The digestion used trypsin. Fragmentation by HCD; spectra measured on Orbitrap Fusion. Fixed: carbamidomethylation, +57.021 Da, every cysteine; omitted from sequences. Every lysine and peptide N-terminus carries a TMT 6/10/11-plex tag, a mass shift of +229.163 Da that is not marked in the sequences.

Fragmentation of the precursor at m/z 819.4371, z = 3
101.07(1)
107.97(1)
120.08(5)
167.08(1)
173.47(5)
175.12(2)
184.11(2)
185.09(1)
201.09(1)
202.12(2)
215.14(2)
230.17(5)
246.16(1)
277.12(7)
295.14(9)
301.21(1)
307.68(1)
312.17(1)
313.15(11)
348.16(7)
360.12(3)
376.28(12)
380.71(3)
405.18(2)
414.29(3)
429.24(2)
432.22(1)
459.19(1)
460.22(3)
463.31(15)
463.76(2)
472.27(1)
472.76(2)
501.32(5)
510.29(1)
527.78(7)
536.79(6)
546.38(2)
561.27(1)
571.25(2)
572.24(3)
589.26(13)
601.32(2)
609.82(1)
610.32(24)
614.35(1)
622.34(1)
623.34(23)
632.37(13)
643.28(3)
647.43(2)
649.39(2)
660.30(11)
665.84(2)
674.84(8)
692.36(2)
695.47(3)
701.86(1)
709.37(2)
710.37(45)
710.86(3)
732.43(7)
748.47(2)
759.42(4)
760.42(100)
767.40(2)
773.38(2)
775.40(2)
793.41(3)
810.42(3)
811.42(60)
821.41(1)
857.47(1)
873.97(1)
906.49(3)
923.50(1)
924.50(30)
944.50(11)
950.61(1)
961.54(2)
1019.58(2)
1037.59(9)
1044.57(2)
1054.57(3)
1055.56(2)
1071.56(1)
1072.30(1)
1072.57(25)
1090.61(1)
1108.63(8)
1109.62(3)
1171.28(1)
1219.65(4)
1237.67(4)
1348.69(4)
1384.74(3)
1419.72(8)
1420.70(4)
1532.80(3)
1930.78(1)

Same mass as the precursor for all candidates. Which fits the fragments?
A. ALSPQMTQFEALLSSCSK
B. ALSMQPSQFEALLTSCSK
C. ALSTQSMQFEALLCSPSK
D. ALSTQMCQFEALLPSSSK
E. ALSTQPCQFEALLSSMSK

The answer is B, ALSMQPSQFEALLTSCSK. The b and y ion matches total 9 for A, 23 for B, 5 for C, 5 for D and 5 for E.

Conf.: 99%
Fragment ions: 101.07 (imm(Q)) | 120.08 (imm(F)) | 167.08 (PS-H2O internal) | 185.09 (PS internal) | 201.09 (EA internal) | 215.14 (LT internal) | 230.17 (intact tag) | 277.12 (FE internal) | 295.14 (QPS-H2O internal) | 301.21 (b1) | 312.17 (y3²⁺) | 313.15 (QPS internal) | 348.16 (FEA internal) | 376.28 (y1) | 405.18 (QFE internal) | 414.29 (b2) | 460.22 (LSMQ internal) | 463.31 (y2) | 501.32 (b3) | 510.29 (y7-H2O²⁺) | 589.26 (PSQFE internal) | 614.35 (b4-H2O) | 623.34 (y3) | 632.37 (b4) | 660.30 (PSQFEA internal) | 692.36 (y4-H2O) | 710.37 (y4) | 732.43 (a5) | 760.42 (b5) | 793.41 (y5-H2O) | 811.42 (y5) | 857.47 (b6) | 906.49 (y6-H2O) | 924.50 (y6) | 944.50 (b7) | 1019.58 (y7-H2O) | 1037.59 (y7) | 1044.57 (a8) | 1054.57 (b8-H2O) | 1055.56 (b8-NH3) | 1072.57 (b8) | 1090.61 (y8-H2O) | 1108.63 (y8) | 1219.65 (b9) | 1237.67 (y9) | 1348.69 (b10) | 1384.74 (y10) | 1419.72 (b11) | 1532.80 (b12)